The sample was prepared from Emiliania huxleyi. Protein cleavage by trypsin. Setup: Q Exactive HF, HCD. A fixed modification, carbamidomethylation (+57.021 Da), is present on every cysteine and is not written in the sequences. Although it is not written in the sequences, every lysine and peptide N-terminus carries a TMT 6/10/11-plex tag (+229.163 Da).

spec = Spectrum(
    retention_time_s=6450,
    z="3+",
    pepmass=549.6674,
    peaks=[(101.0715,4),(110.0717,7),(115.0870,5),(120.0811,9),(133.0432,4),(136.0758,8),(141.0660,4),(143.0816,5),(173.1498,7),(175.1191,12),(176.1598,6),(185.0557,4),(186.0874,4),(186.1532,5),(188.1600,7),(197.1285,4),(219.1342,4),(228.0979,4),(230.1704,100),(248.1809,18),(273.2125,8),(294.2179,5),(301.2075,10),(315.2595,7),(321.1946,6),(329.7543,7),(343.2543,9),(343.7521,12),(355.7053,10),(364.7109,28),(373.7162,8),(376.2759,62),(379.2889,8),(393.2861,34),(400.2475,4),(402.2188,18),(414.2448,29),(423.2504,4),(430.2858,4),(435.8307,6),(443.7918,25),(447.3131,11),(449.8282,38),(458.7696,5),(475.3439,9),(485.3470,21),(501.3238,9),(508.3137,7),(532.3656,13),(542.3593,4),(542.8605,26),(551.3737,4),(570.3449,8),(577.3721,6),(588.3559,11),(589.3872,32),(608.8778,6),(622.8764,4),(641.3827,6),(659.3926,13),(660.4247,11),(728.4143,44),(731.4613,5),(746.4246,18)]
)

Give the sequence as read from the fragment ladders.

Neutral mass 1645.980 Da (precursor m/z 549.6674, 3+).

Starting from water plus a proton (19.018), the y series reads from the C-terminus:
y1 376.2759: +357.2581 = K(+229.16)
y2 475.3439: +99.0680 = V
y3 532.3656: +57.0217 = G
y4 589.3872: +57.0216 = G
y5 660.4247: +71.0375 = A
y6 731.4613: +71.0366 = A
Final y -> MH+: 915.53 = unidentified residues

b series, N-terminal end first, starting from the mass of a proton (1.007):
b1 343.2543: +342.2470 = L/I with the terminal +229.16
b2 430.2858: +87.0315 = S
b3 501.3238: +71.0380 = A
b4 588.3559: +87.0321 = S
b5 659.3926: +71.0367 = A
b6 746.4246: +87.0320 = S

Given the precursor mass, the b ion at 746.4246 and the y ion at 731.4613 break bonds that are 170.11 apart: possibly A + V, or G + L/I (order not shown)

Result: LSASAS(170.11 Da)AAGGVK, incomplete where a mass is shown. Each L may be isoleucine.

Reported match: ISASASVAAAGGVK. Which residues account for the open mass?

- VA: calculated 170.106, observed 170.11
Whole peptide: calculated 1645.977 Da, measured 1645.980.

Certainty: secure
Peak assignments:
- y1, 376.28
- y2, 475.34
- y3, 532.37
- y4, 589.39
- y5, 660.42
- y6, 731.46
- b1, 343.25
- b2, 430.29
- b3, 501.32
- b4, 588.36
- b5, 659.39
- b6, 746.42
- b4-H2O, 570.34
- b5-H2O, 641.38
- b6-H2O, 728.41
- a1, 315.26
- AGG internal, 186.09
- intact tag, 230.17